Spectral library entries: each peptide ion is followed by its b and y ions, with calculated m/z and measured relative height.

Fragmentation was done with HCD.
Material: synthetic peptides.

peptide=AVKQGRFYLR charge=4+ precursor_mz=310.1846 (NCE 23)
171.113	5	b2+
175.119	12	y1+
288.203	14	y2+
356.542	48	y8+++
389.565	100	y9+++
406.232	32	y6++
451.266	3	y3+
470.262	95	y7++
475.764	3	b8++
534.309	56	y8++

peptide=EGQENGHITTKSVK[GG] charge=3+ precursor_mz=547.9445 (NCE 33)
187.071	8	b2+
261.156	99	y1+
315.130	9	b3+
360.224	26	y2+
447.256	23	y3+
514.298	100	y8++
542.809	61	y9++
575.351	15	y4+
599.831	56	y10++
664.352	70	y11++
676.399	28	y5+
728.381	17	y12++
752.296	3	b7+
756.892	38	y13++
777.446	80	y6+
890.531	41	y7+
1084.611	5	y9+

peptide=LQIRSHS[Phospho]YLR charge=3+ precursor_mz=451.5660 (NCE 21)
175.119	3	y1+
242.150	22	b2+
256.171	1	b4++
288.203	1	y2+
368.217	8	b6++
378.165	1	y5++
421.681	1	y6++
499.732	11	y7++
556.274	100	y8++
589.790	1	b9++
598.367	1	b5+
618.265	5	y4+
620.303	33	y9++

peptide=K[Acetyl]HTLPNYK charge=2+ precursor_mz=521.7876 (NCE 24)
147.113	3	y1+
308.172	14	b2+
310.176	2	y2+
409.219	2	b3+
436.735	5	y7++
521.272	100	y4+
634.356	3	y5+
733.399	3	b6+
735.404	13	y6+
872.462	2	y7+
896.462	3	b7+

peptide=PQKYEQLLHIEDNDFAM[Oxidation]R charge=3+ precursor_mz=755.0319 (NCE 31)
175.119	23	y1+
226.119	100	b2+
322.154	3	y2+
354.214	11	b3+
393.191	5	y3+
444.235	5	b7++
517.277	14	b4+
540.260	25	y4+
569.306	41	b9++
625.848	9	b10++
632.275	31	y10++
646.320	9	b5+
655.287	5	y5+
688.817	6	y11++
745.359	3	y12++
747.883	3	b12++
769.330	19	y6+
774.378	8	b6+
809.388	6	y13++
862.418	11	b14++
873.909	14	y14++
884.357	16	y7+
887.462	11	b7+
935.952	3	b15++
955.441	33	y15++
1000.546	20	b8+
1013.399	45	y8+
1019.489	41	y16++
1083.518	6	y17++
1126.483	33	y9+
1137.605	3	b9+
1263.542	22	y10+
1376.626	8	y11+

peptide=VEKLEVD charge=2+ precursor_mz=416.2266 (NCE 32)
134.045	100	y1+
229.118	39	b2+
233.113	33	y2+
357.213	26	b3+
470.297	44	b4+
475.240	13	y4+
599.340	80	b5+
603.335	68	y5+
732.377	60	y6+

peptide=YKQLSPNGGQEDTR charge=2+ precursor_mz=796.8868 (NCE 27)
276.167	52	y2+
292.166	29	b2+
420.224	24	b3+
533.308	14	b4+
620.340	33	b5+
651.308	10	y12++
715.355	14	y13++
762.338	5	y7+
973.433	100	y9+
1060.465	57	y10+
1173.549	29	y11+
1301.608	24	y12+
1317.607	29	b12+

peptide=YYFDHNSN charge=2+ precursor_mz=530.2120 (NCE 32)
133.061	19	y1+
220.093	6	y2+
327.134	24	b2+
334.136	6	y3+
471.195	35	y4+
586.222	27	y5+
733.290	100	y6+
896.353	48	y7+
927.363	5	b7+

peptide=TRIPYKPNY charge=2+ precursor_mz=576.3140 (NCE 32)
182.081	20	y1+
258.156	12	b2+
296.124	10	y2+
371.240	12	b3+
393.177	44	y3+
428.756	12	b7++
485.777	2	b8++
521.272	6	y4+
631.356	28	b5+
759.451	100	b6+
781.388	7	y6+
894.472	5	y7+